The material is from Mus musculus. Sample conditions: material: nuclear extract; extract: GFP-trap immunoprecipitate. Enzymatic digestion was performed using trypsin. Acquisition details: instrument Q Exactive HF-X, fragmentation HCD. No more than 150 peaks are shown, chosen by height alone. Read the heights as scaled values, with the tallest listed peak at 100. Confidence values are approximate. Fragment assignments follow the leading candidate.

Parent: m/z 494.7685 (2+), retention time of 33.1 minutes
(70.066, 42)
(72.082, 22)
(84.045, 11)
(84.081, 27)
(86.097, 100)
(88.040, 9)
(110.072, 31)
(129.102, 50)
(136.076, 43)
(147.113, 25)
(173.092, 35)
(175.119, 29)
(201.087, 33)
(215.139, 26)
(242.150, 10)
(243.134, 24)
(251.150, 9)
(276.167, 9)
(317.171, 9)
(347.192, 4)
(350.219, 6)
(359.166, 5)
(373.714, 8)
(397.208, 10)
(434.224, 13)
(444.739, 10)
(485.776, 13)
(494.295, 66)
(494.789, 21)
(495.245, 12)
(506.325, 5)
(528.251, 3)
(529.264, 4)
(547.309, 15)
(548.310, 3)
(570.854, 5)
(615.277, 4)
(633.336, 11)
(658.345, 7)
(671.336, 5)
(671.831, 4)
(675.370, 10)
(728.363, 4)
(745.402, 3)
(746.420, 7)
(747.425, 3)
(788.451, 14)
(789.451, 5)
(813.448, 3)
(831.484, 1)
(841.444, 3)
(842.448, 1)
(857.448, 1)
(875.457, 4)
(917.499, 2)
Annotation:
147.113: y1
347.192: y3
434.224: y4
547.309: y5
675.370: y6
788.451: y7
917.499: y8
201.087: b2
129.102: y1-H2O
658.345: y6-NH3
173.092: a2
84.045: Imm-E-H2O
84.081: Imm-K-NH3
86.097: Imm-L/I
548.310: y5 13C
789.451: y7 13C
Match: AELQLSAEK [confident, 99%]
Modifications: none
Formula: C42H73N11O16
Precursor error: -1.2 ppm
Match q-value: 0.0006
Organism: Mus musculus
Order not shown by the fragments: A7-E8